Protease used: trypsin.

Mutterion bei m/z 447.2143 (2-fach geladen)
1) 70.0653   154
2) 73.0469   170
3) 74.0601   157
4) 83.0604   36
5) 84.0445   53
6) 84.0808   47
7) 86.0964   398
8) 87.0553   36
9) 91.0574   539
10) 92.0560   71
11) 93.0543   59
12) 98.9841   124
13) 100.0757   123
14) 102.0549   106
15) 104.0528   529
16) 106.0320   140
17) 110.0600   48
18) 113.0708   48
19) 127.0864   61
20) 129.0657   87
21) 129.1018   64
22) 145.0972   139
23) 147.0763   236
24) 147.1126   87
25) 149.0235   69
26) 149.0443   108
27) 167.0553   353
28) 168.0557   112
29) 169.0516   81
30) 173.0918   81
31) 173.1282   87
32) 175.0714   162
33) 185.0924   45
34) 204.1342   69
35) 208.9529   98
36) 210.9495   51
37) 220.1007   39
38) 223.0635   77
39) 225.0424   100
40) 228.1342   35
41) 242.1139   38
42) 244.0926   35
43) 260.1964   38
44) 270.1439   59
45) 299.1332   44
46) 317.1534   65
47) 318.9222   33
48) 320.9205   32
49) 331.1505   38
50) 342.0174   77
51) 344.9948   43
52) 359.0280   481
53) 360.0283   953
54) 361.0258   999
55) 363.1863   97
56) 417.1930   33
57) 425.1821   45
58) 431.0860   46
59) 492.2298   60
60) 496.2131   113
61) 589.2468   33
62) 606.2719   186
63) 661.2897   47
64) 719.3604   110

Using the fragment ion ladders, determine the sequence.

From precursor m/z 447.2143 and charge 2+, the neutral mass comes to 892.414 Da.

y ions, from the C-terminus, starting at water plus a proton (19.018):
y1 147.1126: +128.0948 = K
y3 363.1863: +216.0737 = a gap that could be D + T, or E + S
y4 492.2298: +129.0435 = E
y5 606.2719: +114.0421 = N
y6 719.3604: +113.0885 = L/I
Remaining mass between the last y ion and MH+: 174.06 = tentatively S + S

What the steps support is [174.06 Da]LNE[216.0737 Da]K; they leave the rest open. L stands for leucine or isoleucine, which have the same mass.

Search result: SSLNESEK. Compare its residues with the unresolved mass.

The gap of 174.06 is SS, calculated 174.064.
The gap of 216.0737 is SE, calculated 216.075.
Calculated mass 892.414 Da; observed 892.414 Da.

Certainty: 0.99
Fragment ions: y1 at 147.1126, y3 at 363.1863, y4 at 492.2298, y5 at 606.2719, y6 at 719.3604, b2 at 175.0714, y1-H2O at 129.1018, y5-NH3 at 589.2468, b3-H2O at 270.1439, a2 at 147.0763, imm. E-H2O at 84.0445, imm. K-NH3 at 84.0808, imm. L/I at 86.0964, imm. N at 87.0553, imm. E at 102.0549